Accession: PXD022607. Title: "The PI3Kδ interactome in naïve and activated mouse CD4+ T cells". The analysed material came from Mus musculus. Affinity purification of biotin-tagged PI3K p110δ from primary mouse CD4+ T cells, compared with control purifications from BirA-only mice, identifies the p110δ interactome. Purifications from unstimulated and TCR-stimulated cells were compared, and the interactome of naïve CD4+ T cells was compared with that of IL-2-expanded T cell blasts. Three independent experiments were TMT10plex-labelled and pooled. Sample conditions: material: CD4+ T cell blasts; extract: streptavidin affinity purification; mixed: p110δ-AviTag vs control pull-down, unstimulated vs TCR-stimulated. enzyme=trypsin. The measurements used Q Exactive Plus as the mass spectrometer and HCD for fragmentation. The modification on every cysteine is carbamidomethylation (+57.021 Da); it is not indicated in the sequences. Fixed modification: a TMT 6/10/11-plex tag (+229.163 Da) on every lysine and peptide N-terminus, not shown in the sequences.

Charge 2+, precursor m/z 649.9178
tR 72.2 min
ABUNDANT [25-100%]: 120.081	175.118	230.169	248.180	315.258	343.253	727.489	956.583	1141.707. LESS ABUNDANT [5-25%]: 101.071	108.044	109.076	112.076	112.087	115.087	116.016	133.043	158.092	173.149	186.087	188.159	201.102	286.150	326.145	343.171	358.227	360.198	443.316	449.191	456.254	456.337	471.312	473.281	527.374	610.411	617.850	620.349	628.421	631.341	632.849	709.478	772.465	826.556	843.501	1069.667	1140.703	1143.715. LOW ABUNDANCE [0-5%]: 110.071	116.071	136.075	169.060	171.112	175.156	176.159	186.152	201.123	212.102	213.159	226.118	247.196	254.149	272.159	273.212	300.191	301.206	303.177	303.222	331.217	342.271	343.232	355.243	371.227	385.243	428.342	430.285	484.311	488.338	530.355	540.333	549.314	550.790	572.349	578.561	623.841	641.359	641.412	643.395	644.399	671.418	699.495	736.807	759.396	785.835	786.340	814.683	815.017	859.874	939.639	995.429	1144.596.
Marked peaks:
- y1 +R, 175.118
- y2 +Q, 303.177
- y3 +G, 360.198
- y4 +I, 473.281
- y5 +V, 572.349
- y6 +V, 671.418
- y7 +T, 772.465
- y8 +A, 843.501
- y9 +L, 956.583
- b1 +L, 343.253
- b2 +L, 456.337
- b3 +A, 527.374
- b4 +T, 628.421
- b5 +V, 727.489
- b6 +V, 826.556
- b7 +I, 939.639
- y1-NH3, 158.092
- y2-NH3, 286.150
- y3-NH3, 343.171
- y4-NH3, 456.254
- b4-H2O, 610.411
- b5-H2O, 709.478
- a1, 315.258
- a2, 428.342
- a5, 699.495
- parent-NH3 2+, 641.412
- int(ATV-H2O), 254.149
- int(ATV), 272.159
- int(TVV), 300.191
- int(ATVV), 371.227
- int(LATV), 385.243
- Q immonium, 101.071
- R-NH3 immonium, 112.087
- tag ion, 230.169
Shortlist:
1. LLATVVIGQR (prob. 99%)
Chemical formula: C56[13C]4H108N15[15N]O15
Share of listed intensity explained: 53%
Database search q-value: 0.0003